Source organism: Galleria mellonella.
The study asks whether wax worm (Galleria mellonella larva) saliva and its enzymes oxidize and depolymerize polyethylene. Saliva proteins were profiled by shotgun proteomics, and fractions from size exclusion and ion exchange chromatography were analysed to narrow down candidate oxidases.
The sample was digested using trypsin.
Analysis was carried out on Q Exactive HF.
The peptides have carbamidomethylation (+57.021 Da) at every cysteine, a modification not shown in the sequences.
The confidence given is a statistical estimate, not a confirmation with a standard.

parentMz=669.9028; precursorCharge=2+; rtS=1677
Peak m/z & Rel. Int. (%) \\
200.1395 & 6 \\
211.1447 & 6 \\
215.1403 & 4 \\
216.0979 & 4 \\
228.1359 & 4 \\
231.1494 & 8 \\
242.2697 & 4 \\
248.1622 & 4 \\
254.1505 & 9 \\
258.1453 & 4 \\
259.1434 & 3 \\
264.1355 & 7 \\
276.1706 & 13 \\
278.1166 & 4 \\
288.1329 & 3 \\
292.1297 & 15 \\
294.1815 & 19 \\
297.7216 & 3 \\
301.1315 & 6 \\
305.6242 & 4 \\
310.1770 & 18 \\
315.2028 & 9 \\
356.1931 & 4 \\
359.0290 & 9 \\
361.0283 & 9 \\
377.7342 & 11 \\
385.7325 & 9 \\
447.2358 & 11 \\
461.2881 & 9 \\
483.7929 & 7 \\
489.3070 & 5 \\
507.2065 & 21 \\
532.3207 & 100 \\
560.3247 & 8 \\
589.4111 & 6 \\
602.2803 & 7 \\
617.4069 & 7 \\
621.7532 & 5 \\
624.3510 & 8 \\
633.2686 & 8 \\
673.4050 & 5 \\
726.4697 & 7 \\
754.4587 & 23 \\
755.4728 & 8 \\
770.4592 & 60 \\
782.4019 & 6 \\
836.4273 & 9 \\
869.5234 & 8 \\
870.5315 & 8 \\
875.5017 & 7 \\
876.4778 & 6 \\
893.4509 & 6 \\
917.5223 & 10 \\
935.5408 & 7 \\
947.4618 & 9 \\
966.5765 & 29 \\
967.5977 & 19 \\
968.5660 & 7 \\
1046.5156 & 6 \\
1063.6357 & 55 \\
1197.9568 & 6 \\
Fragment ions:
310.18,y2
447.24,y3
560.32,y4
673.41,y5
770.46,y6
385.73,y6(2+)
869.52,y7
966.58,y8
483.79,y8(2+)
1063.64,y9
532.32,y9(2+)
276.17,b2
259.14,b2-17
356.19,b3-17
211.14,internal-PI
294.18,internal-PPV
301.13,internal-HY
461.29,internal-PILH
617.41,internal-PPVPIL
624.35,internal-PILHY
870.53,y7 iso1
Plausible peptides:
  FKPPVPILHYK	0.99
PTMs: none
Monoisotopic mass: 1337.7860 Da
Error: +3.8 ppm
Intensity explained: 56%
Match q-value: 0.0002
Species: Galleria mellonella
Order not shown by the fragments: F1-K2, Y10-K11